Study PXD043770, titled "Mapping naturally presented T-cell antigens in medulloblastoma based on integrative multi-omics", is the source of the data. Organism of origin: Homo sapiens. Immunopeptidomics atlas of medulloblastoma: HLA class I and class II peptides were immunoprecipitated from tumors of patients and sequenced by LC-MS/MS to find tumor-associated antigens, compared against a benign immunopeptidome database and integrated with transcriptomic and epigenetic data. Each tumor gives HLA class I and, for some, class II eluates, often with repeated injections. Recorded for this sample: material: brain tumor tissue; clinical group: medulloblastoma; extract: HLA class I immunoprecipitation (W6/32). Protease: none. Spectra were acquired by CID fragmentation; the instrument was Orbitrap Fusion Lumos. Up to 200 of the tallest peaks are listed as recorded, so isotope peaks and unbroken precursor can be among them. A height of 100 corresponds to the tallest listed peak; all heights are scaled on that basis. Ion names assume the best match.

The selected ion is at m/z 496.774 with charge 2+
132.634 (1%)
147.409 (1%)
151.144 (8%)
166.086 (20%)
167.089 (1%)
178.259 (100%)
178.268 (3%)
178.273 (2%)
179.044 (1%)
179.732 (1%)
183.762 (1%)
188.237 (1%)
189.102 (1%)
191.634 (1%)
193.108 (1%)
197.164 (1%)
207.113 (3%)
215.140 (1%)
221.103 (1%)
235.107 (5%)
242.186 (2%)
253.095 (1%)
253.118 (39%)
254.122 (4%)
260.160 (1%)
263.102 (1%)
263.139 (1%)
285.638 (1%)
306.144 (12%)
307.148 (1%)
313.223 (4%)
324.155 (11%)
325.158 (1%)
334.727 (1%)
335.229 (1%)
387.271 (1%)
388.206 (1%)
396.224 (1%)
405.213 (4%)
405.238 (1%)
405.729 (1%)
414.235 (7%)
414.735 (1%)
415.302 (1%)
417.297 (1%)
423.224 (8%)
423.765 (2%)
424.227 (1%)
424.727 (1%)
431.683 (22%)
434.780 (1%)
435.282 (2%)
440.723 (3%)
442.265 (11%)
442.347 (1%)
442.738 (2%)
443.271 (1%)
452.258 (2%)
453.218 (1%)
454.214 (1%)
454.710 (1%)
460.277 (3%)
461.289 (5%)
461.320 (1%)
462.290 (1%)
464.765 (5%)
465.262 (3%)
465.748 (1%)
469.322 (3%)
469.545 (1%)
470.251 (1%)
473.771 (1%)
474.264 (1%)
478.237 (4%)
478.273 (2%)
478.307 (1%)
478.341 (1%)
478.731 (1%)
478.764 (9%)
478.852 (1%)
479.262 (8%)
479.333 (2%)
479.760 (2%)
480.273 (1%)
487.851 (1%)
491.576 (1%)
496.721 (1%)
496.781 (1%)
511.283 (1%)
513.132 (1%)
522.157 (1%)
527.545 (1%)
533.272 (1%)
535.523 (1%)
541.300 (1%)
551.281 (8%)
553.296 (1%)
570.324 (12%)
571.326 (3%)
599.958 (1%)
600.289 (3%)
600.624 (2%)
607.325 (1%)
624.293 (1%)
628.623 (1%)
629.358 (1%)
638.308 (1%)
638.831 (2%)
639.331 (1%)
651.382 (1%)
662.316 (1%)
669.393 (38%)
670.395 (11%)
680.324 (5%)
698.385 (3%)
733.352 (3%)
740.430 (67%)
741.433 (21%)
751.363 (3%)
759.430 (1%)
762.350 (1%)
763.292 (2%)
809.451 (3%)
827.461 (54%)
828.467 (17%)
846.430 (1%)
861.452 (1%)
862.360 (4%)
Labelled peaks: 166.086 is y1; 167.089 is y1 isotope; 235.107 is y2-H2O; 242.186 is b2; 253.118 is y2; 254.122 is y2 isotope; 306.144 is y3-H2O; 307.148 is y3-H2O isotope; 313.223 is b3; 324.155 is y3; 325.158 is y3 isotope; 405.213 is y4-H2O; 414.235 is b8²⁺; 414.735 is b8²⁺ isotope; 423.224 is y4; 424.227 is y4 isotope; 442.265 is b4; 443.271 is b4 isotope; 533.272 is y5-H2O; 551.281 is y5; 553.296 is b5-NH3; 570.324 is b5; 571.326 is b5 isotope; 651.382 is b6-H2O; 662.316 is y6-H2O; 669.393 is b6; 670.395 is b6 isotope; 680.324 is y6; 733.352 is y7-H2O; 740.430 is b7; 741.433 is b7 isotope; 751.363 is y7; 809.451 is b8-H2O; 827.461 is b8; 828.467 is b8 isotope; 846.430 is y8-H2O
Best candidate: KIAEQVASF
How sure: 0.99
Chemical formula: C45H73N11O14
Monoisotopic mass: 991.5338 Da
Explained intensity: 59%
Observed mass: 991.533 Da